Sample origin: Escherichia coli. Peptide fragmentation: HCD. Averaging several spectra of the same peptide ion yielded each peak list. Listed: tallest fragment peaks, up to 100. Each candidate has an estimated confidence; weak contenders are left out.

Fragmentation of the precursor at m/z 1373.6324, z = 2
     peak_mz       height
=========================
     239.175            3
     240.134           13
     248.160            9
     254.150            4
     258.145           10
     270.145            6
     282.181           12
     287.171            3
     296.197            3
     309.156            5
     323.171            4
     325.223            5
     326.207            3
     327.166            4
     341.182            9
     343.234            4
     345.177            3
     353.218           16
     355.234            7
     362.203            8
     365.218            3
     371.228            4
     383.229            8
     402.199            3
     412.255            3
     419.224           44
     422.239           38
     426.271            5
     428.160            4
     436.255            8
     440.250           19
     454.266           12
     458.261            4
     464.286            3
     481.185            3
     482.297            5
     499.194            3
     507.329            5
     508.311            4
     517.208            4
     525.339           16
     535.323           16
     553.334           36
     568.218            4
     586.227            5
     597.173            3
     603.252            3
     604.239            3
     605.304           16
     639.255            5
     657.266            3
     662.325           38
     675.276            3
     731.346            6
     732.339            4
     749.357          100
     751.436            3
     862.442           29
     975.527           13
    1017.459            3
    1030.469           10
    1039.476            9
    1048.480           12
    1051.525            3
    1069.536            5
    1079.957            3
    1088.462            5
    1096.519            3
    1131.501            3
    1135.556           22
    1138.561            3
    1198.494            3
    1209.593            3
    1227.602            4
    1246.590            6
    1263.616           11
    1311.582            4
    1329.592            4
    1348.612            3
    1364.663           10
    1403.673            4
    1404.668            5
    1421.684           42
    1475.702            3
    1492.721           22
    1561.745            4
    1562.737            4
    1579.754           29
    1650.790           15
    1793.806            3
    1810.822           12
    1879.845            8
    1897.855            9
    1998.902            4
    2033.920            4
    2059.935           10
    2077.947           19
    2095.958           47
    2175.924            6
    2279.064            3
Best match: VASIS[+79.9663]LPTSC[+57.0215]ASAGTQC[+57.0215]LISGWGNTK
Probability: 0.75
Not ruled out: VASISLPT[+79.9663]SC[+57.0215]ASAGTQC[+57.0215]LISGWGNTK, probability 0.20
The peaks do not settle the modification site.
Peak identities (first sequence): 240.13 [b3-H2O], 248.16 [y2], 258.15 [b3], 343.23 [a4], 345.18 [y3-NH3], 353.22 [b4-H2O], 362.20 [y3], 371.23 [b4], 402.20 [y4-NH3], 419.22 [y4], 440.25 [b5-H3PO4], 517.21 [int. PTSC[+57.0215]A], 553.33 [b6-H3PO4], 604.24 [int. PTSC[+57.0215]AS], 605.30 [y5], 662.33 [y6], 731.35 [y7-H2O], 732.34 [y7-H2O M+1], 749.36 [y7], 751.44 [b8-H3PO4], 862.44 [y8], 975.53 [y9], 1039.48 [y20-H2O²⁺], 1048.48 [y20²⁺], 1069.54 [b11-H3PO4], 1096.52 [y21-NH3²⁺], 1135.56 [y10], 1227.60 [b13-H3PO4], 1246.59 [y11-NH3], 1263.62 [y11], 1364.66 [y12], 1403.67 [y13-H2O], 1404.67 [y13-NH3], 1421.68 [y13], 1475.70 [y14-NH3], 1492.72 [y14], 1561.75 [y15-H2O], 1562.74 [y15-NH3], 1579.75 [y15], 1650.79 [y16], 1793.81 [y17-NH3], 1810.82 [y17], 1879.85 [y18-H2O], 1897.86 [y18], 1998.90 [y19], 2077.95 [y20-H2O], 2095.96 [y20]